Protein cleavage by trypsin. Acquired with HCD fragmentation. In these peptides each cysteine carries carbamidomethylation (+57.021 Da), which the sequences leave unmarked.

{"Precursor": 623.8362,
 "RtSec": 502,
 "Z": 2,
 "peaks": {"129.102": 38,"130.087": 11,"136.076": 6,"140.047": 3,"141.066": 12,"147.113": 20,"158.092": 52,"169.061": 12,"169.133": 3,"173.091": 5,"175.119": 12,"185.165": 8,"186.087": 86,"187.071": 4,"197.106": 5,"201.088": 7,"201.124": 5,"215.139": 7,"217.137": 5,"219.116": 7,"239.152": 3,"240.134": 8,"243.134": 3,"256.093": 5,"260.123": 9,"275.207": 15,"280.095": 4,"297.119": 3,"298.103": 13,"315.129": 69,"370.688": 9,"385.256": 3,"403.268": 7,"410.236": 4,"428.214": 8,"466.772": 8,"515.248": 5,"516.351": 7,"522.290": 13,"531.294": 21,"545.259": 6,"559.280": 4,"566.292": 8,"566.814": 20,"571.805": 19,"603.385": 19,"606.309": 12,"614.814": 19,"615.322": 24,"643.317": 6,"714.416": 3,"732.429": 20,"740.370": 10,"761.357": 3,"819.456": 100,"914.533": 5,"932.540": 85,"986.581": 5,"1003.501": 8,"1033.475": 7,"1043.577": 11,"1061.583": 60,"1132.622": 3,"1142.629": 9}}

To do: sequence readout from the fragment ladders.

The precursor is at m/z 623.8362, its charge is 2+, and its neutral mass is 1245.658 Da.

y-ion series, C-terminus onward, starting at 19.018 (water plus a proton):
y1 147.113: +128.095 = K
y2 275.207: +128.094 = K
y3 403.268: +128.061 = Q
y4 516.351: +113.083 = L/I
y5 603.385: +87.034 = S
y6 732.429: +129.044 = E
y7 819.456: +87.027 = S
y8 932.540: +113.084 = L/I
y9 1061.583: +129.043 = E
y10 1132.622: +71.039 = A
End of the y ladder to MH+: 114.04 = N

Reading from the N-terminal end, the b series starts at a proton (1.007):
b2 186.087: +185.080 = a gap (could be A + N, or G + Q, in either order)
b3 315.129: +129.042 = E
b4 428.214: +113.085 = L/I
b5 515.248: +87.034 = S

NAELSESLQKK is the matched peptide, and its calculated mass is 1245.656 Da. The masses do not tell L from I, so that choice is not read from the ladders.

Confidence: near certain, 99%
Identified fragments:
y1+: 147.113
y2+: 275.207
y3+: 403.268
y4+: 516.351
y5+: 603.385
y6+: 732.429
y7+: 819.456
y7++: 410.236
y8+: 932.540
y8++: 466.772
y9+: 1061.583
y9++: 531.294
y10+: 1132.622
y10++: 566.814
b2+: 186.087
b3+: 315.129
b4+: 428.214
b5+: 515.248
y1-H2O+: 129.102
y1-NH3+: 130.087
y3-H2O+: 385.256
y6-H2O+: 714.416
y8-H2O+: 914.533
y9-H2O+: 1043.577
y9-H2O++: 522.290
b2-NH3+: 169.061
b3-H2O+: 297.119
b3-NH3+: 298.103
a2+: 158.092
precursor-NH3++: 615.322
int(AE-CO): 173.091
int(AE): 201.088
int(LS): 201.124
int(EL-CO): 215.139
int(EL): 243.134